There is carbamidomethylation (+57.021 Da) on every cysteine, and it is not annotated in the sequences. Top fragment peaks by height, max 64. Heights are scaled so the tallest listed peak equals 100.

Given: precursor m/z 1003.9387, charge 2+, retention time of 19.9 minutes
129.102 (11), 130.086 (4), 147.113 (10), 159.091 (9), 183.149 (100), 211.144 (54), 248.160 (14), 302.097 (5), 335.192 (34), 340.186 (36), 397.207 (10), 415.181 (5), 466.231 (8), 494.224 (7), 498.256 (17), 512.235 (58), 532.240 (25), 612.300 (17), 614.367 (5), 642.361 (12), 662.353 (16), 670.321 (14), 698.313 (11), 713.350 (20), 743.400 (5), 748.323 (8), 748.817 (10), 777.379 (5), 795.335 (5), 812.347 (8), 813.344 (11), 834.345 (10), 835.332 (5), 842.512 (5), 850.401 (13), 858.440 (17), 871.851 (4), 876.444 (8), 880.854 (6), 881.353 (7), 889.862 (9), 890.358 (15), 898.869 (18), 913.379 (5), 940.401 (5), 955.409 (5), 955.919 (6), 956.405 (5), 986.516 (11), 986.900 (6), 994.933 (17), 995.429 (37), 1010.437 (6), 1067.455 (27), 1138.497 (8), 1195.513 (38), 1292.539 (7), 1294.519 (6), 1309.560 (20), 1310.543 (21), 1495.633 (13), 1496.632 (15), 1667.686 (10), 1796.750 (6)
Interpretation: PIEGDWNGAGCHTNYSTK (very high)
Modifications: only the fixed ones; Precursor error: +2.0 ppm; Residues whose order the peaks leave open: none
Explained peaks: 129.102 [y1-H2O], 130.086 [y1-NH3], 147.113 [y1], 159.091 [immonium W], 183.149 [a2], 211.144 [b2], 248.160 [y2], 302.097 [int. EGD], 335.192 [y3], 340.186 [b3], 397.207 [b4], 415.181 [int. IEGD], 494.224 [b5-H2O], 498.256 [y4], 512.235 [b5], 612.300 [y5], 670.321 [a6], 698.313 [b6], 713.350 [y6], 748.323 [y13++], 748.817 [y13++ M+1], 795.335 [b7-NH3], 812.347 [b7], 834.345 [y15++], 850.401 [y7], 871.851 [b16-NH3++], 889.862 [y16-H2O++], 890.358 [y16-NH3++], 898.869 [y16++], 955.409 [y17++], 955.919 [y17++ M+1], 994.933 [parent-H2O++], 995.429 [parent-NH3++], 1010.437 [y8], 1067.455 [y9], 1138.497 [y10], 1195.513 [y11], 1292.539 [y12-NH3], 1294.519 [b12], 1309.560 [y12], 1495.633 [y13], 1496.632 [y13 M+1], 1667.686 [y15]

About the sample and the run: Source species: Arabidopsis thaliana. The study looks for proteins that interact with QQS in Arabidopsis anthers at flower stages 12-15. Anthers from plants overexpressing tagged QQS (35S:QQS-Flag or 35S:QQS-GFP) and from wild type were immunoprecipitated with anti-FLAG or anti-GFP and analysed by MS. Wild type serves as the background control for each tag. Sample details: material: anthers; time: flower stage 12-15; genotype: QQS overexpression (35S:QQS-Flag); extract: anti-FLAG immunoprecipitation. The protein sample was treated with trypsin for digestion. Fragmentation: HCD; instrument: LTQ.